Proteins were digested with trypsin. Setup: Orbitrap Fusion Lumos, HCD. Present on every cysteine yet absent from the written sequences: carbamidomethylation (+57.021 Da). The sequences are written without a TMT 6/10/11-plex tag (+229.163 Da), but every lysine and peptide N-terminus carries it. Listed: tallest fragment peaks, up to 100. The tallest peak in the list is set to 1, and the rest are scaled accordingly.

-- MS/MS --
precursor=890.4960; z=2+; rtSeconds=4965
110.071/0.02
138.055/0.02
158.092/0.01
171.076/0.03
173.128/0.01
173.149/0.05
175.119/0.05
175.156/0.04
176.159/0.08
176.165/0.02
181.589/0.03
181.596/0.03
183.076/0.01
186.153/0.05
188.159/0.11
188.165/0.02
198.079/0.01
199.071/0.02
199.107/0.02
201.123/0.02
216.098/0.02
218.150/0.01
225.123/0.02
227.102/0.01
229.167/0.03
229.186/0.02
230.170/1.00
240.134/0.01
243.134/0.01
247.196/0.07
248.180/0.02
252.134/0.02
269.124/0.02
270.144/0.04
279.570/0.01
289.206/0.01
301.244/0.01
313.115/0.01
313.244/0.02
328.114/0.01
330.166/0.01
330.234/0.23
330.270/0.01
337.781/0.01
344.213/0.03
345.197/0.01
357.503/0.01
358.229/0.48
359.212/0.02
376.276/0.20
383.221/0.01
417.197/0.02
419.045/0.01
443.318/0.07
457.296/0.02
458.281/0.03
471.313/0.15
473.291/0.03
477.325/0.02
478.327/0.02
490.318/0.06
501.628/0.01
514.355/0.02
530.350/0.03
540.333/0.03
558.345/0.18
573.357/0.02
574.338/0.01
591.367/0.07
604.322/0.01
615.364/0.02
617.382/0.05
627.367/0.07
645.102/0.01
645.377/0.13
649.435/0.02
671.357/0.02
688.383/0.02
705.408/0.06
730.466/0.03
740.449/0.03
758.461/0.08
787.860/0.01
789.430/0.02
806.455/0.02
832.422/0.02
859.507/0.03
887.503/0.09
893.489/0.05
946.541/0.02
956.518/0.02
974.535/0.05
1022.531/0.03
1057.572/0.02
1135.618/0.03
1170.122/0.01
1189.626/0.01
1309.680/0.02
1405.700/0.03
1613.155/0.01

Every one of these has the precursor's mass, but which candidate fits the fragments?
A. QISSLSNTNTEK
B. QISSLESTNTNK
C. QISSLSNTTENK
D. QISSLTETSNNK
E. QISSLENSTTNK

Answer: B (QISSLESTNTNK). Matched b and y ions by option: 9 for A, 17 for B, 10 for C, 11 for D and 14 for E.

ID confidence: secure, 99%
Annotation: 173.13 -> int IS-28; 201.12 -> int IS; 216.10 -> int TN; 225.12 -> int LE-18; 230.17 -> whole tag; 243.13 -> int LE; 330.17 -> int SLE; 330.23 -> a1; 358.23 -> b1; 376.28 -> y1; 417.20 -> int SSLE; 443.32 -> a2; 471.31 -> b2; 473.29 -> y2-17; 490.32 -> y2; 530.35 -> a3; 540.33 -> b3-18; 558.35 -> b3; 573.36 -> y3-18; 574.34 -> y3-17; 591.37 -> y3; 617.38 -> a4; 627.37 -> b4-18; 645.38 -> b4; 688.38 -> y4-17; 705.41 -> y4; 730.47 -> a5; 740.45 -> b5-18; 758.46 -> b5; 789.43 -> y5-17; 806.46 -> y5; 859.51 -> a6; 887.50 -> b6; 893.49 -> y6; 946.54 -> a7; 956.52 -> b7-18; 974.54 -> b7; 1022.53 -> y7; 1057.57 -> b8-18; 1135.62 -> y8; 1189.63 -> b9; 1309.68 -> y10